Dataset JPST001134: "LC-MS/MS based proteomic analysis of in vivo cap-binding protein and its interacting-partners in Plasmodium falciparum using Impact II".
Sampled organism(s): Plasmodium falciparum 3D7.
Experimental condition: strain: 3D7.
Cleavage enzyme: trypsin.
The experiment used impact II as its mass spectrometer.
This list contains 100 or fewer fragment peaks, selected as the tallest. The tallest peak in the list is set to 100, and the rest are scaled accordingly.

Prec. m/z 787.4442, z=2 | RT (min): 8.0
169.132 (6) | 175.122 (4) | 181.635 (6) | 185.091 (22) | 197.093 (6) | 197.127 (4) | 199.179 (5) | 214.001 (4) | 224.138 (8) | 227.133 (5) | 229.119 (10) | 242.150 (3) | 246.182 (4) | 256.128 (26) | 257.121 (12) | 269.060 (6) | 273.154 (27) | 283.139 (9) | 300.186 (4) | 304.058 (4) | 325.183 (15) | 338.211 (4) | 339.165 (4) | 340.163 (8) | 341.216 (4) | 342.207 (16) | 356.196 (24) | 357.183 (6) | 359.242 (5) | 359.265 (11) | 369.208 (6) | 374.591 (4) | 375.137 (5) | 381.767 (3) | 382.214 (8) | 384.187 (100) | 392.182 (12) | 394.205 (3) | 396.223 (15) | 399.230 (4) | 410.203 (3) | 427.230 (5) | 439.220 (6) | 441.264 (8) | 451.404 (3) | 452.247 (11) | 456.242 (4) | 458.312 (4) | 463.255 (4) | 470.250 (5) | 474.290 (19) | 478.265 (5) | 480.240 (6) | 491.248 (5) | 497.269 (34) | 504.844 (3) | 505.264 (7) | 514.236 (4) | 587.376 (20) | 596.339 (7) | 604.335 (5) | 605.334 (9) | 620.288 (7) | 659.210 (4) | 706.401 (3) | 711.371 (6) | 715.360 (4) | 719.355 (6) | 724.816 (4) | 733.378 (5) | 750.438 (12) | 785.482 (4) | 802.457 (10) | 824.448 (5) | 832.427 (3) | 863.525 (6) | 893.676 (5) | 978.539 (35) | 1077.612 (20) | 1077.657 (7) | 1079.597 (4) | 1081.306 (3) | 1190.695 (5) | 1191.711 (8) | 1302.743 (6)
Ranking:
- [+26.0157]-TGAQLVDLYIDLVK: probable, 85%
Calculated mass: 1572.8763 Da; Backbone bonds with an ion: 11 of 13; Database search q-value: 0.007; Source protein: Enolase (ENO, Q8IJN7); Protein's organism: Plasmodium falciparum; Neutral mass: 1572.874 Da; Stretches of unproven order: T1-G2, V13-K14
Peak labels: [(185.091, "b2"), (229.119, "internal DL"), (242.150, "internal QL"), (246.182, "y2"), (256.128, "b3"), (341.216, "internal QLV"), (359.265, "y3"), (384.187, "b4"), (392.182, "internal DLY"), (456.242, "internal QLVD"), (474.290, "y4"), (480.240, "b5-NH3"), (491.248, "internal VDLY"), (497.269, "b5"), (505.264, "internal DLYI"), (587.376, "y5"), (596.339, "b6"), (711.371, "b7"), (750.438, "y6"), (824.448, "b8"), (863.525, "y7"), (978.539, "y8"), (1077.612, "y9"), (1190.695, "y10")]